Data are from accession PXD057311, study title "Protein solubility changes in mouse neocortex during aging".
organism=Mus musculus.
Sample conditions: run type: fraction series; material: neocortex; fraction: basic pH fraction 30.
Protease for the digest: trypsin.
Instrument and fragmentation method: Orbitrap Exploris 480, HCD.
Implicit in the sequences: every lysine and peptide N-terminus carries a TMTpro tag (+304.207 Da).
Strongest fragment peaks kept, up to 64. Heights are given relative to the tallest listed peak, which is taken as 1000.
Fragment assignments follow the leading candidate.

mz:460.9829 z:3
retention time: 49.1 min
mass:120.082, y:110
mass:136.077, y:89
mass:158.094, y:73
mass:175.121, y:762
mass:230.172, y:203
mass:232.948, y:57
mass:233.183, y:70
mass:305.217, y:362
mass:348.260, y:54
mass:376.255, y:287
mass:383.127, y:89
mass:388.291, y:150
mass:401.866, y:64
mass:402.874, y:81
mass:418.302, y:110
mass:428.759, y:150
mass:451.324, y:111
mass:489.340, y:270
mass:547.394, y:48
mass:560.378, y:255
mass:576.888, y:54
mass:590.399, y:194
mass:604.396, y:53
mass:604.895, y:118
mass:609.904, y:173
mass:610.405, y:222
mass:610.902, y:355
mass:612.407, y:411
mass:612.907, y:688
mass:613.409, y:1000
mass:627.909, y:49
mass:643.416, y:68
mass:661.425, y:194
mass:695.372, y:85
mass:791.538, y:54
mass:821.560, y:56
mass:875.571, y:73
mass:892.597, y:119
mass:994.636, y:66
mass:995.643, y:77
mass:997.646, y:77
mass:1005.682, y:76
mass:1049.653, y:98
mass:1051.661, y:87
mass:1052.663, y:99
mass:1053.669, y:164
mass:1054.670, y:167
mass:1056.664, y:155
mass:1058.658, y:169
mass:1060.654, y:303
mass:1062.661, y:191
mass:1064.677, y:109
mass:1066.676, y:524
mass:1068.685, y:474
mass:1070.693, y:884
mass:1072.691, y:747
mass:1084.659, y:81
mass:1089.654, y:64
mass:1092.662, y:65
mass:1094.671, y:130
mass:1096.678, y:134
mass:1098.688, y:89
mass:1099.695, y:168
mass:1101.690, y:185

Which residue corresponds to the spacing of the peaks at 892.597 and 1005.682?
The gap amounts to 113.085; the matching residue is leucine or isoleucine (L/I) at residue mass 113.084.

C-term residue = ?
R = arginine.

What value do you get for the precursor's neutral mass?
Neutral mass = 3 × (m/z − 1.00728) = 1379.927 Da.

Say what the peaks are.
175.121  y1 +R
821.560  y4 +TLK
892.597  y5 +A
1005.682  y6 +L
376.255  b1 +A
489.340  b2 +L
560.378  b3 +A
661.425  b4 +T
158.094  y1-NH3
590.399  y2-NH3
875.571  y5-NH3
643.416  b4-H2O
348.260  a1
305.217  whole tag

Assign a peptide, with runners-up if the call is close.
1. ALATLKR, 85%
2. AIATLKR, 15%